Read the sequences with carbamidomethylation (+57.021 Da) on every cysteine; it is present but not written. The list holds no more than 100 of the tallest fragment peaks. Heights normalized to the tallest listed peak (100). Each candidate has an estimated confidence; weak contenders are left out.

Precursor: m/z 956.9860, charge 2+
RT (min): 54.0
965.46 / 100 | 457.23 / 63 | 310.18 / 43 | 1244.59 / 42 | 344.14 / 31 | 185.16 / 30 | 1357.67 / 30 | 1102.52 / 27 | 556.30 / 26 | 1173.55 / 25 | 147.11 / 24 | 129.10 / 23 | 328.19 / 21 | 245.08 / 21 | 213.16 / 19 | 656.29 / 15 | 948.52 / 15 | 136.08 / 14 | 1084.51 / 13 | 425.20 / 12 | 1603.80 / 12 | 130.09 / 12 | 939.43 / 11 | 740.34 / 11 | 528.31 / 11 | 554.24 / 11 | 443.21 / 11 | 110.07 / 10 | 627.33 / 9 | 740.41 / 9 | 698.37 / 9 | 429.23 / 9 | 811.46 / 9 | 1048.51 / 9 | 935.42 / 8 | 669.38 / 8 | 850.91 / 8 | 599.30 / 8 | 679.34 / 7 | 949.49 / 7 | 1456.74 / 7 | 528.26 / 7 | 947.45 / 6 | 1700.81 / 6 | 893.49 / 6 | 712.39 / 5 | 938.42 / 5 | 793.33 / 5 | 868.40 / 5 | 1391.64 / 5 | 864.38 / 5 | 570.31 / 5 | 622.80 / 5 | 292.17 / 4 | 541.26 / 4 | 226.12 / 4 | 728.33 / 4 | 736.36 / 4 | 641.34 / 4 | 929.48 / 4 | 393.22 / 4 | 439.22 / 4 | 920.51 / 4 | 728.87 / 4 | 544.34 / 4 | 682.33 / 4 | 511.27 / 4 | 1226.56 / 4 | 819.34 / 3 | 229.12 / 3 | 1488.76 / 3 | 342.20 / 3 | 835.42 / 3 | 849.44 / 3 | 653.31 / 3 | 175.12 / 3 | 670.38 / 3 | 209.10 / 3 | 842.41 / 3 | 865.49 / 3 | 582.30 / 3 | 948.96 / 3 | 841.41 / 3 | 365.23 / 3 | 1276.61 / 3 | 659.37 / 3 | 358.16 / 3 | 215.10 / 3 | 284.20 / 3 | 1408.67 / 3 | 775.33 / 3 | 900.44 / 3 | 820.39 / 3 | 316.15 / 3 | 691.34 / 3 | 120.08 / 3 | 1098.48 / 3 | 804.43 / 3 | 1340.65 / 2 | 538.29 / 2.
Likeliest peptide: LVDEVIAAHPQSVEDYK (99%)
PTMs: none
Mass error: -0.2 ppm
Share of listed intensity explained: 79%
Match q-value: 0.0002
Neutral mass: 1911.957 Da
Residues whose order the peaks leave open: none
Assigned peaks: 110.07 H immonium, 129.10 y1-H2O, 130.09 y1-NH3, 136.08 Y immonium, 147.11 y1, 185.16 a2, 209.10 internal-AH, 213.16 b2, 215.10 internal-VD, 226.12 internal-PQ, 229.12 internal-EV, 245.08 internal-DE, 284.20 internal-VIA, 292.17 y2-H2O, 310.18 y2, 316.15 internal-SVE, 328.19 b3, 342.20 internal-EVI, 344.14 internal-VDE, 393.22 internal-IAAH, 425.20 y3, 429.23 a4, 439.22 b4-H2O, 443.21 internal-VDEV, 457.23 b4, 538.29 b5-H2O, 541.26 internal-PQSVE, 554.24 y4, 556.30 b5, 622.80 y11(2+), 653.31 y5, 656.29 internal-PQSVED, 669.38 b6, 679.34 y12(2+), 740.34 y6, 740.41 b7, 811.46 b8, 850.91 y15(2+), 868.40 y7, 900.44 y16(2+), 947.45 y8-H2O, 948.52 b9, 965.46 y8, 1084.51 y9-H2O, 1102.52 y9, 1173.55 y10, 1244.59 y11, 1340.65 y12-NH3, 1357.67 y12, 1456.74 y13, 1488.76 b14, 1603.80 b15, 1700.81 y15

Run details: For digestion, trypsin was used. MS instrument: Orbitrap Exploris 480 | fragmentation: HCD.